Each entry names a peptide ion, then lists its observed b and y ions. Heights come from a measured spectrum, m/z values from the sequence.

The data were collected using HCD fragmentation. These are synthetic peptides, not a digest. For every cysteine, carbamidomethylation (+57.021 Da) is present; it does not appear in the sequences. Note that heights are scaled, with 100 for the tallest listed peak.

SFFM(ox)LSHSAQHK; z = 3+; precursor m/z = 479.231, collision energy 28
```text
147.1128 / 4 [y1]
235.1077 / 15 [b2]
284.1717 / 4 [y2]
354.1828 / 2 [y6²⁺]
382.1761 / 2 [b3]
397.6988 / 3 [y7²⁺]
454.2408 / 8 [y8²⁺]
483.2674 / 2 [y4]
527.7585 / 19 [y9²⁺]
570.2994 / 10 [y5]
601.2928 / 100 [y10²⁺]
674.8270 / 5 [y11²⁺]
707.3583 / 4 [y6]
794.3904 / 6 [y7]
907.4744 / 6 [y8]
```

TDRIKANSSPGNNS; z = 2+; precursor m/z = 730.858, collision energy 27
```text
220.0928 / 3 [y2]
373.1830 / 8 [b3]
486.2671 / 11 [b4]
488.2100 / 100 [y5]
564.2938 / 6 [b11²⁺]
575.2420 / 14 [y6]
614.3621 / 16 [b5]
621.3153 / 29 [b12²⁺]
622.8207 / 21 [y12²⁺]
678.3367 / 60 [b13²⁺]
685.3992 / 10 [b6]
799.4421 / 13 [b7]
847.3541 / 8 [y9]
886.4741 / 10 [b8]
973.5061 / 65 [b9]
975.4490 / 6 [y10]
1127.5803 / 6 [b11]
```

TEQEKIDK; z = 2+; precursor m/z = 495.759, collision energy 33
```text
147.1128 / 100 [y1]
231.0975 / 57 [b2]
262.1397 / 51 [y2]
359.1561 / 9 [b3]
375.2238 / 29 [y3]
380.7136 / 6 [y6²⁺]
445.2349 / 11 [y7²⁺]
488.1987 / 9 [b4]
503.3188 / 31 [y4]
632.3614 / 40 [y5]
729.3777 / 9 [b6]
760.4199 / 69 [y6]
844.4047 / 12 [b7]
889.4625 / 17 [y7]
```

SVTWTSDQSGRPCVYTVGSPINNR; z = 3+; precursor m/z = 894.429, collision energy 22
```text
175.1190 / 13 [y1]
187.1077 / 5 [b2]
288.1554 / 13 [b3]
560.7909 / 5 [y10²⁺]
575.2824 / 5 [b5]
613.3416 / 21 [y5]
700.3737 / 5 [y6]
738.8668 / 44 [y13²⁺]
757.3951 / 62 [y7]
781.3568 / 13 [b14²⁺]
845.4281 / 26 [y15²⁺]
856.4636 / 15 [y8]
862.8885 / 18 [b15²⁺]
888.9442 / 18 [y16²⁺]
913.4124 / 28 [b16²⁺]
952.9734 / 15 [y17²⁺]
957.5112 / 18 [y9]
991.4573 / 5 [b18²⁺]
1010.4869 / 31 [y18²⁺]
1034.9733 / 8 [b19²⁺]
1054.0029 / 56 [y19²⁺]
1104.5267 / 100 [y20²⁺]
1120.5746 / 15 [y10]
1197.5664 / 44 [y21²⁺]
1205.5546 / 21 [b11]
1248.0902 / 41 [y22²⁺]
```

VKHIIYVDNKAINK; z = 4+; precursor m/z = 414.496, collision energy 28
```text
147.1128 / 26 [y1]
183.1184 / 3 [b3²⁺]
228.1707 / 14 [b2]
239.6604 / 7 [b4²⁺]
252.1585 / 1 [b6³⁺]
261.1557 / 45 [y2]
287.1896 / 10 [y5²⁺]
296.2025 / 20 [b5²⁺]
344.2110 / 100 [y6²⁺]
355.5294 / 3 [y9³⁺]
365.2296 / 42 [b3]
374.2398 / 32 [y3]
377.7342 / 14 [b6²⁺]
393.2240 / 9 [y10³⁺]
401.7245 / 27 [y7²⁺]
404.2363 / 2 [b10³⁺]
427.2683 / 15 [b7²⁺]
427.9153 / 5 [b11³⁺]
445.2769 / 73 [y4]
451.2587 / 44 [y8²⁺]
476.6050 / 18 [y12³⁺]
478.3136 / 61 [b4]
484.7818 / 35 [b8²⁺]
519.3033 / 28 [y13³⁺]
532.7904 / 83 [y9²⁺]
541.8033 / 4 [b9²⁺]
573.3719 / 9 [y5]
589.3324 / 16 [y10²⁺]
591.3977 / 15 [b5]
605.8508 / 1 [b10²⁺]
641.3693 / 12 [b11²⁺]
645.8745 / 5 [y11²⁺]
687.4148 / 9 [y6]
714.4039 / 8 [y12²⁺]
754.4610 / 10 [b6]
802.4418 / 26 [y7]
853.5294 / 2 [b7]
901.5101 / 9 [y8]
968.5564 / 1 [b8]
1064.5735 / 3 [y9]
```

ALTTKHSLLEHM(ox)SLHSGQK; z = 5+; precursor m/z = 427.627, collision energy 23
```text
147.1128 / 30 [y1]
185.1284 / 100 [b2]
278.6455 / 10 [y5²⁺]
347.5029 / 10 [y9³⁺]
378.7036 / 20 [y7²⁺]
411.2313 / 40 [b11³⁺]
419.2249 / 90 [y4]
452.2213 / 50 [y8²⁺]
489.2538 / 50 [b13³⁺]
494.9172 / 40 [y13³⁺]
520.7507 / 50 [y9²⁺]
540.6035 / 70 [y14³⁺]
556.2838 / 40 [y5]
583.3018 / 20 [y15³⁺]
585.2720 / 30 [y10²⁺]
616.9844 / 30 [y16³⁺]
641.8141 / 70 [y11²⁺]
650.6669 / 20 [y17³⁺]
```

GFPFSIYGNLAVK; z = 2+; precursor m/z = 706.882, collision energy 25
```text
147.1128 / 2 [y1]
205.0972 / 2 [b2]
246.1812 / 2 [y2]
302.1499 / 3 [b3]
317.2183 / 1 [y3]
449.2183 / 1 [b4]
536.2504 / 2 [b5]
601.3668 / 9 [y6]
604.8373 / 100 [y11²⁺]
649.3344 / 3 [b6]
764.4301 / 19 [y7]
877.5142 / 7 [y8]
964.5462 / 20 [y9]
1111.6146 / 6 [y10]
1208.6674 / 7 [y11]
```

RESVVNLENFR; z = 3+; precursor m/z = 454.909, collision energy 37
```text
175.1190 / 23 [y1]
286.1510 / 6 [b2]
322.1874 / 11 [y2]
373.1830 / 33 [b3]
436.2303 / 51 [y3]
472.2514 / 100 [b4]
565.2729 / 46 [y4]
571.3198 / 31 [b5]
678.3569 / 18 [y5]
685.3628 / 33 [b6]
792.3999 / 17 [y6]
798.4468 / 1 [b7]
```

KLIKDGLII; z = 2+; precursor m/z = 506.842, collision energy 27
```text
132.1019 / 62 [y1]
242.1863 / 15 [b2]
245.1860 / 36 [y2]
355.2704 / 25 [b3]
384.7525 / 8 [b7²⁺]
441.2946 / 49 [b8²⁺]
483.3653 / 11 [b4]
530.3184 / 4 [y5]
598.3923 / 5 [b5]
655.4138 / 4 [b6]
658.4134 / 10 [y6]
768.4978 / 100 [b7]
771.4974 / 32 [y7]
881.5818 / 67 [b8]
884.5815 / 30 [y8]
```

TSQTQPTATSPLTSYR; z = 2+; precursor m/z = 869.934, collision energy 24
```text
175.1190 / 1 [y1]
317.1456 / 7 [b3]
338.1823 / 1 [y2]
418.1932 / 12 [b4]
425.2143 / 4 [y3]
526.2620 / 3 [y4]
546.2518 / 25 [b5]
597.3117 / 6 [y11²⁺]
661.3409 / 3 [y12²⁺]
711.8648 / 1 [y13²⁺]
736.3988 / 9 [y6]
744.3522 / 1 [b7]
775.8941 / 3 [y14²⁺]
815.3893 / 2 [b8]
823.4308 / 9 [y7]
916.4371 / 1 [b9]
924.4785 / 10 [y8]
995.5156 / 5 [y9]
1096.5634 / 3 [y10]
1193.6161 / 100 [y11]
1321.6747 / 6 [y12]
1422.7223 / 5 [y13]
```

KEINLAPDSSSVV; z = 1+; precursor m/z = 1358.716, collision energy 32
```text
258.1448 / 12 [b2]
371.2289 / 17 [b3]
485.2718 / 13 [b4]
598.3559 / 28 [b5]
669.3930 / 100 [b6]
690.3304 / 53 [y7]
761.3676 / 13 [y8]
881.4727 / 13 [b8]
1055.5367 / 7 [b10]
1142.5688 / 13 [b11]
1241.6372 / 9 [b12]
```

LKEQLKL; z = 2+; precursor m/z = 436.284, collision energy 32
```text
132.1019 / 36 [y1]
242.1863 / 69 [b2]
260.1969 / 60 [y2]
370.7369 / 5 [b6²⁺]
373.2809 / 22 [y3]
379.7422 / 71 [y6²⁺]
499.2875 / 39 [b4]
501.3395 / 14 [y4]
612.3715 / 50 [b5]
630.3821 / 100 [y5]
740.4665 / 16 [b6]
758.4771 / 80 [y6]
```

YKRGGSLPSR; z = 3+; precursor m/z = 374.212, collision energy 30
```text
175.1190 / 15 [y1]
180.1055 / 23 [y3²⁺]
262.1510 / 14 [y2]
281.6584 / 1 [b5²⁺]
325.1745 / 5 [b6²⁺]
359.2037 / 100 [y3]
381.7165 / 5 [b7²⁺]
415.2356 / 11 [y8²⁺]
448.2667 / 1 [b3]
472.2878 / 3 [y4]
479.2831 / 41 [y9²⁺]
562.3096 / 3 [b5]
649.3416 / 9 [b6]
673.3628 / 1 [y7]
762.4257 / 5 [b7]
```

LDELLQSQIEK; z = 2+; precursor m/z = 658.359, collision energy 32
```text
147.1128 / 10 [y1]
229.1183 / 77 [b2]
276.1554 / 14 [y2]
358.1609 / 100 [b3]
389.2395 / 15 [y3]
423.2400 / 2 [y7²⁺]
471.2449 / 26 [b4]
517.2980 / 8 [y4]
584.3290 / 3 [b5]
604.3301 / 41 [y5]
732.3887 / 40 [y6]
845.4727 / 49 [y7]
958.5568 / 16 [y8]
1087.5994 / 11 [y9]
1202.6263 / 10 [y10]
```